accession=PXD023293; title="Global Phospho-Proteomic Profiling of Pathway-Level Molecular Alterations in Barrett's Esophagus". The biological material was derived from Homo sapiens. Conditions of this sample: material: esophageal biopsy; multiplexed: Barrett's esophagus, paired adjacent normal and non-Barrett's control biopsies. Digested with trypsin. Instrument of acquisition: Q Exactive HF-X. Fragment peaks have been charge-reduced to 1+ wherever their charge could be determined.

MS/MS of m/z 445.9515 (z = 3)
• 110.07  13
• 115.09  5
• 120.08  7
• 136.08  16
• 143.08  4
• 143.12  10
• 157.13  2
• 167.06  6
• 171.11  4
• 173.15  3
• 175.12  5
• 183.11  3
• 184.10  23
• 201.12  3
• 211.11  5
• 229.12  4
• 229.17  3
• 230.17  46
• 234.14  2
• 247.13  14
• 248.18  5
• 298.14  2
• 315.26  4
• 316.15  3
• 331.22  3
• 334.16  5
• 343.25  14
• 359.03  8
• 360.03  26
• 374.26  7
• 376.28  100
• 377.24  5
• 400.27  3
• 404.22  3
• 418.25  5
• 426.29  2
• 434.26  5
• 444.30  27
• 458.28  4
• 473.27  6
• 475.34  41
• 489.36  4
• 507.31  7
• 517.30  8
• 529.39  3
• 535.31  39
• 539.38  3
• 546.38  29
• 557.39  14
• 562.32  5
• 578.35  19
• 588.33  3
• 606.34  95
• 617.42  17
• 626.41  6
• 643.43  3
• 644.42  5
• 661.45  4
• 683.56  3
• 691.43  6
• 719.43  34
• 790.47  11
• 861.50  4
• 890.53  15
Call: [TMT6plex]-FGTAIAAVK[TMT6plex]
ID confidence: 99%
Not ruled out: n/a
Modified residues: a TMT 6/10/11-plex tag on the N-terminus and a TMT 6/10/11-plex tag on K9; Precursor error: -0.1 ppm; Matched intensity: 63%; Cleavages seen: 8 of 8; Protein: Integrin alpha-1 (ITGA1, P56199)
Matched peaks: 115.09 AA-CO internal; 120.08 imm. F; 143.08 AA internal; 143.12 AV-CO internal; 171.11 AV internal; 230.17 tag ion; 376.28 y1; 377.24 b1; 434.26 b2; 475.34 y2; 507.31 a3; 517.30 b3-H2O; 535.31 b3; 546.38 y3; 578.35 a4; 588.33 b4-H2O; 606.34 b4; 617.42 y4; 691.43 a5; 719.43 b5; 790.47 b6; 861.50 b7